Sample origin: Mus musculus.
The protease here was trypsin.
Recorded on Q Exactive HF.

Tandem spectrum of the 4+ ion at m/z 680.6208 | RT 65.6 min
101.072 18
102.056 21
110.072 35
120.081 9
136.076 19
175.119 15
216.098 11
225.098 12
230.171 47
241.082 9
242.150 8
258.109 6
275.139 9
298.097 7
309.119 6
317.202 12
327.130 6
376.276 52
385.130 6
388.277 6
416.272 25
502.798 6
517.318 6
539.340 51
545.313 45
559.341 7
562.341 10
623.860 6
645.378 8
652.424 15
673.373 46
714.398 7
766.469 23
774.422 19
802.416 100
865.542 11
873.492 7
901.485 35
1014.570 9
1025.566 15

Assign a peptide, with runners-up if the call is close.
[TMT6plex]-SVEQEVIQSQLSHC[Carbamidomethyl]VNLYK[TMT6plex] (99%)

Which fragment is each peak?
b5 802.416, y1 376.276, y2 539.340, whole tag 230.171, b4 673.373, b3 545.313, b6 901.485, imm H 110.072, b2 416.272, y4 766.469, imm E 102.056, imm Y 136.076, a5 774.422, imm Q 101.072, y6 1025.566, y3 652.424, b1 317.202, internal SH 225.098, internal QS 216.098, y5 865.542, b7 1014.570, internal IQ 242.150, a4 645.378, internal HC[Carbamidomethyl] 298.097, a6 873.492, internal EQ 258.109, a2 388.277, internal SHC[Carbamidomethyl] 385.130, a3 517.318